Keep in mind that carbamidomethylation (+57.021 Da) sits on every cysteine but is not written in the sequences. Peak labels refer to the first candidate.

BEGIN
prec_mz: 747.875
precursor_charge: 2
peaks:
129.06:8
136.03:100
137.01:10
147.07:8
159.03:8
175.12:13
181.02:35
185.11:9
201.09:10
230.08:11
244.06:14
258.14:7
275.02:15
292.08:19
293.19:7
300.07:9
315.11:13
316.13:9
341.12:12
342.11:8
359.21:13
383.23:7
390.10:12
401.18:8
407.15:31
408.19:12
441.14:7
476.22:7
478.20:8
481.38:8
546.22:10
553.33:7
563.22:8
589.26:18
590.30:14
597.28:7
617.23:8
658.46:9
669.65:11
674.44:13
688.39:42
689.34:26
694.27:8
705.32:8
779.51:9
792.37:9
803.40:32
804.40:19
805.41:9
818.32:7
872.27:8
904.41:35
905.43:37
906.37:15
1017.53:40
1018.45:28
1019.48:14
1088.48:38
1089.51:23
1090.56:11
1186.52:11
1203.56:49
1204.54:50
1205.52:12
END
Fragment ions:
175.12 → y1+
359.21 → y3+
589.26 → y5+
688.39 → y6+
803.40 → y7+
904.41 → y8+
1017.53 → y9+
1088.48 → y10+
1203.56 → y11+
292.08 → b2+
407.15 → b3+
478.20 → b4+
341.12 → y3-H2O+
1186.52 → y11-NH3+
275.02 → b2-NH3+
390.10 → b3-NH3+
563.22 → a5+
408.19 → b3+ iso1
804.40 → y7+ iso1
1018.45 → y9+ iso1
1089.51 → y10+ iso1
Top hit: YQDALTDVTEALR
P(correct): 99%
Modifications: none; Molecular formula: C64H103N17O24; Monoisotopic mass: 1493.7362 Da; Intensity explained: 44%; Bonds covered: 9 of 12; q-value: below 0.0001; Protein match: Tetratricopeptide TPR_2 (Tery_3314, Q10ZA6); Neutral mass: 1493.735 Da; Order not fixed by the main ion series: Y1-Q2, T9-E10, A11-L12

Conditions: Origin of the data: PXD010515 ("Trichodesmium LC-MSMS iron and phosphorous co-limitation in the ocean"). Organism of origin: Trichodesmium erythraeum IMS101. Conditions of this sample: strain: IMS101. The protein sample was treated with trypsin for digestion. Instrument | Orbitrap Fusion. Fragments were measured at unit resolution, so match them within 0.5 m/z.